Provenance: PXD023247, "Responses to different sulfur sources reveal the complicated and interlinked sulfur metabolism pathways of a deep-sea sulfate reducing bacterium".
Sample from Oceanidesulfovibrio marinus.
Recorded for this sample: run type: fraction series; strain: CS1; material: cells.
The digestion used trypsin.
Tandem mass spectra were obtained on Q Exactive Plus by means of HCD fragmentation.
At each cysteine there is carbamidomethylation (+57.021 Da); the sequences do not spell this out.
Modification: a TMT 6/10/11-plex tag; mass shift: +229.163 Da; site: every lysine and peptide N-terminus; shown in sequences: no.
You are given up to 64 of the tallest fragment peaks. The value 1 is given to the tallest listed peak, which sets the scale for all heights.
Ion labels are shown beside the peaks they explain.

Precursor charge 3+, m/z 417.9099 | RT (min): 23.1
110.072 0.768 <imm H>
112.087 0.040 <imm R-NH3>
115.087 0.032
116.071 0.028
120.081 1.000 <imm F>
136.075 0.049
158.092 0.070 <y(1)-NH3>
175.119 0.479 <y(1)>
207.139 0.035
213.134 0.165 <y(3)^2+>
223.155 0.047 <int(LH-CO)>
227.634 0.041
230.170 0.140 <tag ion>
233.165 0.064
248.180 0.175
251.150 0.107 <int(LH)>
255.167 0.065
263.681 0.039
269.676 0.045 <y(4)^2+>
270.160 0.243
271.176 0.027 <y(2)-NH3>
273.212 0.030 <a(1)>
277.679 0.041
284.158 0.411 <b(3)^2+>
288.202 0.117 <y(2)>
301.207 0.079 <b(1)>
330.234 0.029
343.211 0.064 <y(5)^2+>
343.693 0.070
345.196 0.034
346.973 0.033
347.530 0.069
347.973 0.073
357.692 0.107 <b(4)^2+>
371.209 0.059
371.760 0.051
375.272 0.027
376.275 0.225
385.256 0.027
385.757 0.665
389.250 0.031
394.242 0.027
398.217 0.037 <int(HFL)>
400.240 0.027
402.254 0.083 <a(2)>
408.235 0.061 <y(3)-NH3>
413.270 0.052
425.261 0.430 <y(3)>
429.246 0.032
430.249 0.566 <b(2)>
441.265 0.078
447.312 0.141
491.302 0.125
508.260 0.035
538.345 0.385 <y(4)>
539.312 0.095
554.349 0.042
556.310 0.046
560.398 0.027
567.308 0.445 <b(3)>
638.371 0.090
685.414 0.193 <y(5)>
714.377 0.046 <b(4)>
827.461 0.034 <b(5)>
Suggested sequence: AEHFLHLR [secure]
Modifications: only the fixed ones | Chemical formula: C55[13C]4H91N16[15N]O13 | Precursor error: -0.6 ppm | Explained intensity: 66% | Bonds covered: 7 of 7 | Observed mass: 1250.708 Da | Order taken from the database: none